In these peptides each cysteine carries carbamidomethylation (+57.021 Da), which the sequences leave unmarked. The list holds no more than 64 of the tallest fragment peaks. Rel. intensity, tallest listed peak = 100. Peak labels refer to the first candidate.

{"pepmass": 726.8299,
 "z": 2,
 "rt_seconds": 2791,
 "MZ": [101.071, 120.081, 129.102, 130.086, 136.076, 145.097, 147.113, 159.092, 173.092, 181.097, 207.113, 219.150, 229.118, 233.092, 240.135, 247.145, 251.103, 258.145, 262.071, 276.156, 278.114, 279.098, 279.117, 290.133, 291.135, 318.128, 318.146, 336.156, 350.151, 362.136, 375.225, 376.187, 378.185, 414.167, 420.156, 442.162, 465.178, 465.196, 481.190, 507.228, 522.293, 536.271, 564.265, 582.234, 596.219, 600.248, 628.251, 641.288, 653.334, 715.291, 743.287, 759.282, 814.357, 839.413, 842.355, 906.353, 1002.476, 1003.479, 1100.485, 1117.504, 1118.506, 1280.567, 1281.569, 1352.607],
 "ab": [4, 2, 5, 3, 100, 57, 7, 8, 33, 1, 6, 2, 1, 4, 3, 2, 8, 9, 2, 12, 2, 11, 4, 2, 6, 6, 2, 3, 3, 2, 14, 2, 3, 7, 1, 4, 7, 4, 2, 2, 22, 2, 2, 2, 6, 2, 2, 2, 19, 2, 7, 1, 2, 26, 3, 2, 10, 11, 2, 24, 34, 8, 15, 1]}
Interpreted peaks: 120.081 Imm-F | 129.102 y1-18 | 130.086 y1-17 | 136.076 Imm-Y | 145.097 a2 | 147.113 y1 | 159.092 Imm-W | 173.092 b2 | 219.150 internal FV-28 | 229.118 internal VE | 247.145 internal FV | 251.103 internal YN(deam)-28 | 258.145 y2-18 | 276.156 y2 | 279.098 internal YN(deam) | 279.117 internal MF | 290.133 internal WM-28 | 318.128 internal WM | 318.146 b3-18 | 336.156 b3 | 350.151 internal YW | 375.225 y3 | 376.187 internal FVE | 378.185 internal MFV | 442.162 internal YN(deam)Y | 465.178 internal N(deam)YW | 465.196 internal WMF | 481.190 internal YWM | 507.228 internal MFVE | 522.293 y4 | 564.265 internal WMFV | 596.219 internal N(deam)YWM | 653.334 y5 | 839.413 y6 | 1002.476 y7 | 1003.479 y7+i | 1100.485 y8-17 | 1117.504 y8 | 1280.567 y9
Proposed peptide: TAYN(deam)YWMFVEK
Confidence: 99%
Formula: C70H93N13O19S
Mass error: +1.5 ppm
Bond coverage: 9 of 10
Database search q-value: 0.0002
Stretches of unproven order: T1-A2

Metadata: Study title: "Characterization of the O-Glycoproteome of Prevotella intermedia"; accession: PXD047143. The sample analysed here came from Prevotella intermedia ATCC 25611 = DSM 20706. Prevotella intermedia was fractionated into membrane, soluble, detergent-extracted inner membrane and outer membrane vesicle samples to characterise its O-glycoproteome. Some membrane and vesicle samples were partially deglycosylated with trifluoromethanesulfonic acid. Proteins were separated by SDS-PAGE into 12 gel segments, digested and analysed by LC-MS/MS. Sample conditions: strain: ATCC 25611. The proteins underwent trypsin digestion. The mass spectrometer used for acquisition was Orbitrap Fusion Lumos.